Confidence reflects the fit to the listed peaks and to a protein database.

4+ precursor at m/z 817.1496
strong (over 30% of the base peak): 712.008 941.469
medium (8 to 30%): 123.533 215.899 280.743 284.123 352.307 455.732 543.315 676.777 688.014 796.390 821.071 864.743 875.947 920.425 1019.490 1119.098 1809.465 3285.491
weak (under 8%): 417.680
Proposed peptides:
1. [Gln->pyro-Glu]-QRVESHFDLELRASVMHDIVDMMPEGIK, 0.90
Mods: cyclisation to pyroglutamate on the N-terminus
Molecular formula: C141H225N39O44S3
Theoretical neutral mass: 3264.5730 Da
Cleavages seen: 8 of 27
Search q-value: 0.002
Protein's organism: Trichoplusia ni
Precursor neutral mass: 3264.569 Da
Interpreted peaks:
- 543.315: y5
- 920.425: y8
- 1019.490: y9
- 875.947: b15²⁺
- 941.469: b16²⁺
- 712.008: b18³⁺
- 821.071: b21³⁺
- 864.743: b22³⁺
- 284.123: PEG internal

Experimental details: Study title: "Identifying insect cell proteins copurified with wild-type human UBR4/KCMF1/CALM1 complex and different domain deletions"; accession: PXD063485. The sample was prepared from Trichoplusia ni. Protease: trypsin. Recorded with HCD fragmentation (instrument: Orbitrap Exploris 480).